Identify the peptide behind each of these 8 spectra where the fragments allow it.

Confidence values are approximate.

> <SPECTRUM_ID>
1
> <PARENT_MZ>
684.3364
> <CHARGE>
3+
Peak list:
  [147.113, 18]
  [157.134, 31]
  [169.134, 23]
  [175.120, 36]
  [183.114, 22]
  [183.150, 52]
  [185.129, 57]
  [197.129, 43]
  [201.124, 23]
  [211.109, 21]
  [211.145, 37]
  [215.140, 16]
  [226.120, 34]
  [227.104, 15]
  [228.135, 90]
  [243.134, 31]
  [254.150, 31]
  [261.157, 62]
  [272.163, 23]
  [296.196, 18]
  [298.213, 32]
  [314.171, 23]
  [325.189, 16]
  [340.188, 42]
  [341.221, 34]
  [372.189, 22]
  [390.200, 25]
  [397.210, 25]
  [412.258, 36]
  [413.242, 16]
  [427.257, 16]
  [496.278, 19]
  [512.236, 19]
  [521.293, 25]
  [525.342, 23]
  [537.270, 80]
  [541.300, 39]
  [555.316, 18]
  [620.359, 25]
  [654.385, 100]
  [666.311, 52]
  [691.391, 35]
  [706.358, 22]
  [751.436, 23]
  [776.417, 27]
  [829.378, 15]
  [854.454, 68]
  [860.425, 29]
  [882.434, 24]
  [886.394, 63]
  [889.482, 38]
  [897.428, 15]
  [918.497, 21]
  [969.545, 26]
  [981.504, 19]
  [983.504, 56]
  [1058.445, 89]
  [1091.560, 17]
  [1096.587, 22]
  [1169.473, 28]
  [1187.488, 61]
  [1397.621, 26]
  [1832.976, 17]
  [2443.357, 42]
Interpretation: VQIALEPLEGDGYEFENK
Conf.: 99%
Measured neutral mass: 2049.987 Da
Fragment annotation: y1 = 147.11, internal-IA-CO = 157.13, internal-PL-CO = 183.15, internal-IA = 185.13, b2-NH3 = 211.11, internal-PL = 211.15, internal-LE-CO = 215.14, internal-EP = 227.10, b2 = 228.14, internal-LE = 243.13, y2 = 261.16, internal-IAL = 298.21, internal-ALE = 314.17, internal-LEP = 340.19, b3 = 341.22, y3-H2O = 372.19, y3 = 390.20, internal-PLEG = 397.21, b4 = 412.26, internal-IALE = 427.26, internal-PLEGD = 512.24, b5 = 525.34, y4 = 537.27, b6 = 654.39, y5 = 666.31, b7 = 751.44, y6 = 829.38, y7 = 886.39, y9 = 1058.45, y10-H2O = 1169.47, y10 = 1187.49, y12 = 1397.62

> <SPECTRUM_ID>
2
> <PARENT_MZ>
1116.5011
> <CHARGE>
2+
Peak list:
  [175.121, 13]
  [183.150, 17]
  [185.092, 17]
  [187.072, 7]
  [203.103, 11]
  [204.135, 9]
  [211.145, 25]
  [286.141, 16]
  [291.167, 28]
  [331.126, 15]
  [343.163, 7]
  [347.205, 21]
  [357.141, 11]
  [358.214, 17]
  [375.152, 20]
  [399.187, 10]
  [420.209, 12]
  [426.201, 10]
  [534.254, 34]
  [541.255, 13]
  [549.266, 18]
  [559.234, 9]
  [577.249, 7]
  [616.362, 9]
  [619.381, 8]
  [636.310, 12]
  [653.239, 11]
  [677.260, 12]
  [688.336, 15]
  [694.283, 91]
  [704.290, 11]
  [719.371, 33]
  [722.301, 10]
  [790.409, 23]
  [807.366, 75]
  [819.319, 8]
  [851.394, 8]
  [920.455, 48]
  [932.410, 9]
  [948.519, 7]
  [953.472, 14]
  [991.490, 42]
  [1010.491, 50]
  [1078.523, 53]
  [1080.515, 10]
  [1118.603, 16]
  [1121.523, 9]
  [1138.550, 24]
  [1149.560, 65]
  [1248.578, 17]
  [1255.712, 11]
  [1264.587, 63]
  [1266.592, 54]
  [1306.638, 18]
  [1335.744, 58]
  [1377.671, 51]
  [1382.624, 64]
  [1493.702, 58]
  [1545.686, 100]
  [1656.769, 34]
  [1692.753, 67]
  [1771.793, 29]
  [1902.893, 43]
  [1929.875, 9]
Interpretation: TTTGTDYDLDASALLC(cam)NESGK
Conf.: 99%
Measured neutral mass: 2230.988 Da
Fragment annotation: b2-H2O = 185.09, b2 = 203.10, y2 = 204.14, b3-H2O = 286.14, y3 = 291.17, internal-NES = 331.13, b4-H2O = 343.16, internal-TGTD = 375.15, y4 = 420.21, y5 = 534.25, b6-H2O = 559.23, b6 = 577.25, y6-NH3 = 677.26, y6 = 694.28, b7-H2O = 722.30, y7 = 807.37, y8 = 920.46, y9 = 991.49, y10 = 1078.52, y11 = 1149.56, y12 = 1264.59, y13 = 1377.67

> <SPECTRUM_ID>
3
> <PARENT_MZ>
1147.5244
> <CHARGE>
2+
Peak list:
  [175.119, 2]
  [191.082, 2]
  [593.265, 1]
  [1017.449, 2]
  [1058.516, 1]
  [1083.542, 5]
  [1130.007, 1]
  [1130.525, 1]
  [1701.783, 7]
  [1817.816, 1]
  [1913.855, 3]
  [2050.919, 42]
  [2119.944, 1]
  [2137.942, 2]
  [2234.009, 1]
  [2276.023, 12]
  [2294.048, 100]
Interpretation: KDHPDEAC(cam)GMVAGPAGSGRPER
Conf.: 60%
Other contenders: other, 40%
Measured neutral mass: 2293.034 Da
Fragment annotation: y1 = 175.12, b5 = 593.27, y20-NH3++ = 1017.45, y17 = 1701.78, y19 = 1913.86, y20 = 2050.92, b21 = 2119.94, p = 2294.05

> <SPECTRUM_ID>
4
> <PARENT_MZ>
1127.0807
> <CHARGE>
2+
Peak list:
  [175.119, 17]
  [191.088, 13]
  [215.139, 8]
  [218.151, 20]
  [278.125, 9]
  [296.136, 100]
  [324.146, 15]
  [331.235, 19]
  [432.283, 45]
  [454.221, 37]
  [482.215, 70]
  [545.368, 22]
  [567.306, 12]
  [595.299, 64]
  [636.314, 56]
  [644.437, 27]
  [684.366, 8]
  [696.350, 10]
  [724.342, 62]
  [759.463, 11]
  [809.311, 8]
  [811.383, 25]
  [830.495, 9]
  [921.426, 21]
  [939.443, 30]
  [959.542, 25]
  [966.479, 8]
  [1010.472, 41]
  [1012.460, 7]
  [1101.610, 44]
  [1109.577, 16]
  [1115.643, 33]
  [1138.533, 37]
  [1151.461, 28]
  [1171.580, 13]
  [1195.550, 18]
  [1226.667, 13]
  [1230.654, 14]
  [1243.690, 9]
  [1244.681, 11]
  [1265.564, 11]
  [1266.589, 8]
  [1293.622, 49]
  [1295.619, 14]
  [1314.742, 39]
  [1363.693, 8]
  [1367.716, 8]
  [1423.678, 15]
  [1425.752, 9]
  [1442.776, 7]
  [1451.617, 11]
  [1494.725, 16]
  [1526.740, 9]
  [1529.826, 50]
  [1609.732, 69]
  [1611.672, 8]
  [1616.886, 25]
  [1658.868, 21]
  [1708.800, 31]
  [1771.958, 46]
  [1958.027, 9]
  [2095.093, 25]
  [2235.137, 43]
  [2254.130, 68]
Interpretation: TGHWLESQAQGVEADVITLAK
Conf.: 99%
Measured neutral mass: 2252.147 Da
Fragment annotation: internal-IT = 215.14, y2 = 218.15, b3-H2O = 278.13, b3 = 296.14, internal-HW = 324.15, y3 = 331.24, y4 = 432.28, a4 = 454.22, b4 = 482.22, y5 = 545.37, a5 = 567.31, b5 = 595.30, y6 = 644.44, a6 = 696.35, b6 = 724.34, y7 = 759.46, b7 = 811.38, y8 = 830.50, b8-H2O = 921.43, b8 = 939.44, y9 = 959.54, b9 = 1010.47, y11 = 1115.64, b10 = 1138.53, b11 = 1195.55, y12-NH3 = 1226.67, y12 = 1243.69, y13 = 1314.74, b13 = 1423.68, y14-NH3 = 1425.75, y14 = 1442.78, b14 = 1494.73, y15 = 1529.83, b15 = 1609.73, y16 = 1658.87, b16 = 1708.80, y17 = 1771.96, y18 = 1958.03, y19 = 2095.09

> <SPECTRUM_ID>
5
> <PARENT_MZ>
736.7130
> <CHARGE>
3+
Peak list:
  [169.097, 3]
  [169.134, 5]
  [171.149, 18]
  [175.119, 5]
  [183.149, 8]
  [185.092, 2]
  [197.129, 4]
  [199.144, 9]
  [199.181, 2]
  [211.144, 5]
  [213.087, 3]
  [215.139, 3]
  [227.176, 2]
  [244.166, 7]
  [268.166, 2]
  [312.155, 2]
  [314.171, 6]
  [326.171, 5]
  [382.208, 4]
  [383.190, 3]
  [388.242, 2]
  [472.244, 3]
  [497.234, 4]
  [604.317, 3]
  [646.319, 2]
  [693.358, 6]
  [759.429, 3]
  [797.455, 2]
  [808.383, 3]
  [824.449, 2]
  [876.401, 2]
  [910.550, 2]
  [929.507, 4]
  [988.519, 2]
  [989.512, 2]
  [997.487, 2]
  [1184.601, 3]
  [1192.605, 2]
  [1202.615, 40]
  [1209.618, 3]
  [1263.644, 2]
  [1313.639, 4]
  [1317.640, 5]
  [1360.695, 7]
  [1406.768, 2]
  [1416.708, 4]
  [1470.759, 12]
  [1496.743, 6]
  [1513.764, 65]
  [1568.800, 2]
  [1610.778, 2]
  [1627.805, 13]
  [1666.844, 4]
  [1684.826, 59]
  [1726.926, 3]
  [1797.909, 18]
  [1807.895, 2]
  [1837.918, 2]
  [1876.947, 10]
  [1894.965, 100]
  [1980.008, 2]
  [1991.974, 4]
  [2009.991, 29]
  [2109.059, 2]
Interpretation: VVDPLGNPVDGLGEIESEGRR
Conf.: 99%
Measured neutral mass: 2207.117 Da
Fragment annotation: internal-PV-CO = 169.13, a2 = 171.15, y1 = 175.12, internal-PL-CO = 183.15, internal-DP-CO = 185.09, internal-PV = 197.13, b2 = 199.14, internal-PL = 211.14, internal-DP = 213.09, internal-PLG = 268.17, internal-VDP = 312.16, b3 = 314.17, internal-DPL = 326.17, internal-PLGN = 382.21, internal-DPLG = 383.19, y3 = 388.24, y5 = 604.32, b10-H2O = 988.52, y11-H2O = 1184.60, y11 = 1202.62, y12 = 1317.64, y13 = 1416.71, y14-NH3 = 1496.74, y14 = 1513.76, y15-NH3 = 1610.78, y15 = 1627.81, y16 = 1684.83, y17 = 1797.91, y18-H2O = 1876.95, y18 = 1894.97, y19-H2O = 1991.97, y19 = 2009.99, y20 = 2109.06

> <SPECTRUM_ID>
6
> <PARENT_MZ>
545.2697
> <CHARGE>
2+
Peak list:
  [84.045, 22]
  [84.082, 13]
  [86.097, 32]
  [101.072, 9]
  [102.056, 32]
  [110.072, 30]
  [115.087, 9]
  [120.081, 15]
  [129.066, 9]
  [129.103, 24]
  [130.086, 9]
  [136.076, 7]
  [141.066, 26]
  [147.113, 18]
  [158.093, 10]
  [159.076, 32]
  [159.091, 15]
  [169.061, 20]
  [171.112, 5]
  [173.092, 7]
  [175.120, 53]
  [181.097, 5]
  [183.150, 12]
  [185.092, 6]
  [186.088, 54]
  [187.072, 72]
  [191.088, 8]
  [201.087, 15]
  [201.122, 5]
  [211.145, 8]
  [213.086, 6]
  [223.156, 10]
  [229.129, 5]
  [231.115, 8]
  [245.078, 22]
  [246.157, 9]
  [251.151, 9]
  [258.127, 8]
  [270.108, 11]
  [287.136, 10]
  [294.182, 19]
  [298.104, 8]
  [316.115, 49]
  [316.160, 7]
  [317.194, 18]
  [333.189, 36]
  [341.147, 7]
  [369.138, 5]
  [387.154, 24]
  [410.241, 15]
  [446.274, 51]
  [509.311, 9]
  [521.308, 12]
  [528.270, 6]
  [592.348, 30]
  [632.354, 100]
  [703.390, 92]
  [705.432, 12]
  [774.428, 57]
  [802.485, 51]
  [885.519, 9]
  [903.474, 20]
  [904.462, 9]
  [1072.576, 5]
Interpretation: ADEAAWLSAR
Conf.: 99%
Measured neutral mass: 1088.525 Da
Fragment annotation: immonium E-H2O = 84.05, immonium L/I = 86.10, immonium E = 102.06, y1-NH3 = 158.09, a2 = 159.08, immonium W = 159.09, b2-H2O = 169.06, internal-EA-CO = 173.09, y1 = 175.12, b2 = 187.07, internal-EA = 201.09, internal-LS = 201.12, y2-NH3 = 229.13, internal-DE = 245.08, y2 = 246.16, internal-AW = 258.13, b3-H2O = 298.10, b3 = 316.12, y3-NH3 = 316.16, y3 = 333.19, b4-H2O = 369.14, b4 = 387.15, y4 = 446.27, y5 = 632.35, y6 = 703.39, y7 = 774.43, y8 = 903.47

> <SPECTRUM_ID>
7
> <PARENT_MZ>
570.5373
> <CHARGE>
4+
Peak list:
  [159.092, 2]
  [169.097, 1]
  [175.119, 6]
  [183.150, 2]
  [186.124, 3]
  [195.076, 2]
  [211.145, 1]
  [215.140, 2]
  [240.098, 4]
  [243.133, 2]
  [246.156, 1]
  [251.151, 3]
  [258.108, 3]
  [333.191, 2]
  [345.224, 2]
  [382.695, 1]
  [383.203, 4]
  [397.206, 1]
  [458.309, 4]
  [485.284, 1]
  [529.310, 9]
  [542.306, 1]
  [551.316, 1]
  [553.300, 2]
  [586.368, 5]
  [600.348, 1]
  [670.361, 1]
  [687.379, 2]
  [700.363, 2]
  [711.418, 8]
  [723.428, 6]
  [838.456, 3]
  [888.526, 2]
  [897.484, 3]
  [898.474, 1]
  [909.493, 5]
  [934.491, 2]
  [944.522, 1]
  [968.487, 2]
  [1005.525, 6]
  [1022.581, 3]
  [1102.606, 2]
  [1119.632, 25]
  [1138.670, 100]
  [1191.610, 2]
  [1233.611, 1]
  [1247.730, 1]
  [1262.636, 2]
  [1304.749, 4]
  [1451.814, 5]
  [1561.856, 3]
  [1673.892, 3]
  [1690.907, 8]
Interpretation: TRPHGSQLGAWASDQSAPVASR
Conf.: 90%
Measured neutral mass: 2278.120 Da
Fragment annotation: immonium W = 159.09, y1 = 175.12, y3 = 333.19, b7++ = 382.70, y5 = 529.31, y6 = 600.35, y7-NH3 = 670.36, y7 = 687.38, b9 = 934.49, b10 = 1005.53, b11 = 1191.61, b12 = 1262.64

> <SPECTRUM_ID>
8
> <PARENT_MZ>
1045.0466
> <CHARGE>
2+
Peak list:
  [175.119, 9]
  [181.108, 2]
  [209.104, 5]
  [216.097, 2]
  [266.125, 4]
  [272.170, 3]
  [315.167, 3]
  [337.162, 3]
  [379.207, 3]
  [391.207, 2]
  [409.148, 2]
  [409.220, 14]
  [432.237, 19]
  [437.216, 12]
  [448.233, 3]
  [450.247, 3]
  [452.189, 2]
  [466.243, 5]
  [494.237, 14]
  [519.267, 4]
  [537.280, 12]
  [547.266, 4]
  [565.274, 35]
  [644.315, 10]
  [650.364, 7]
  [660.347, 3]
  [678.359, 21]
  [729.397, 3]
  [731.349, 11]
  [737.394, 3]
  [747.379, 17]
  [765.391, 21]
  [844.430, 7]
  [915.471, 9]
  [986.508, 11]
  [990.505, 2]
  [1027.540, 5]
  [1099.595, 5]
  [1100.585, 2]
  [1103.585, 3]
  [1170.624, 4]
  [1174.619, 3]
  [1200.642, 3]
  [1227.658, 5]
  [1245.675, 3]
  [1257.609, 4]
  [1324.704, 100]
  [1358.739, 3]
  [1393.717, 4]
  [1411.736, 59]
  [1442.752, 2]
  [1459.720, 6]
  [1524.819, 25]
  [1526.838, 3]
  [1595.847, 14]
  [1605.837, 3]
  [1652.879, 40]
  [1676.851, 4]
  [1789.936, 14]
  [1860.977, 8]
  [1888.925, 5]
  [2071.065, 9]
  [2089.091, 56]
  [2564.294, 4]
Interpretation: LDAHGALSPGALAALSPDAWR
Conf.: 99%
Measured neutral mass: 2088.079 Da
Fragment annotation: y1 = 175.12, internal-AH-CO = 181.11, internal-AH = 209.10, internal-AHG = 266.13, internal-AHGA = 337.16, internal-HGAL = 379.21, a4 = 409.22, y3 = 432.24, b4 = 437.22, a5 = 466.24, b5 = 494.24, a6 = 537.28, y4 = 547.27, b6 = 565.27, y5 = 644.32, a7 = 650.36, b7-H2O = 660.35, b7 = 678.36, y6 = 731.35, a8 = 737.39, b8-H2O = 747.38, b8 = 765.39, y7 = 844.43, y8 = 915.47, y9 = 986.51, b11 = 990.51, y10 = 1099.60, b12 = 1103.59, y11 = 1170.62, b13 = 1174.62, y12 = 1227.66, y13 = 1324.70, b15 = 1358.74, y14-H2O = 1393.72, y14 = 1411.74, y15 = 1524.82, y16 = 1595.85, y17 = 1652.88, y18 = 1789.94, y19 = 1860.98, p = 2089.09

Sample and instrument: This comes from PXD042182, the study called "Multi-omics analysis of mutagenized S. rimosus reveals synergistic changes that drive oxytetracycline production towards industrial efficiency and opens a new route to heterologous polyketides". The material is from Streptomyces rimosus subsp. rimosus. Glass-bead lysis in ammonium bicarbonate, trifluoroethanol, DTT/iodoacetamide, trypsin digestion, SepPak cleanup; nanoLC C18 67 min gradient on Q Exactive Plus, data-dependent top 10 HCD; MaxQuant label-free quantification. The enzyme used for digestion was trypsin. Where isotope peaks gave a fragment's charge, it was converted to its singly charged m/z.